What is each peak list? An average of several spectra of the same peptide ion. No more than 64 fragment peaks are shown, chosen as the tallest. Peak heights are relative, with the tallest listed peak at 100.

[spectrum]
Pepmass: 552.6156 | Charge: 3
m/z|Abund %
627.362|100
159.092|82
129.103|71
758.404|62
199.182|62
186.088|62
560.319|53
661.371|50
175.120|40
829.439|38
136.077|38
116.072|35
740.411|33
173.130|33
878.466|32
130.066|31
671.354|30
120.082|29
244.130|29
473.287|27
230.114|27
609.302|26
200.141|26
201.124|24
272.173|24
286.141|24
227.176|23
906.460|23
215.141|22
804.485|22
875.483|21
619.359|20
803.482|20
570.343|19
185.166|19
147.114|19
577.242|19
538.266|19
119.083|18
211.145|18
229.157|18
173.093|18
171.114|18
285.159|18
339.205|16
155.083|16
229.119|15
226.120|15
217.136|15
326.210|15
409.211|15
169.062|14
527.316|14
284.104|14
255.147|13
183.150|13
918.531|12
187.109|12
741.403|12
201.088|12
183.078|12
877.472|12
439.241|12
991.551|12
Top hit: ANVVADAWAMGGQIPR
ID confidence: 99%
Formula: C72H114N22O21S
Theoretical neutral mass: 1654.8250 Da
Bonds covered: 8 of 15
Assignments:
m/z 159.092: W immonium
m/z 169.062: b2-NH3
m/z 175.120: y1
m/z 186.088: b2
m/z 255.147: y2-NH3
m/z 272.173: y2
m/z 285.159: b3
m/z 286.141: internal VAD
m/z 339.205: internal QIP
m/z 570.343: y5
m/z 627.362: y6
m/z 758.404: y7
m/z 829.439: y8

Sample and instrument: Species: Escherichia coli. Fragmentation mode: HCD.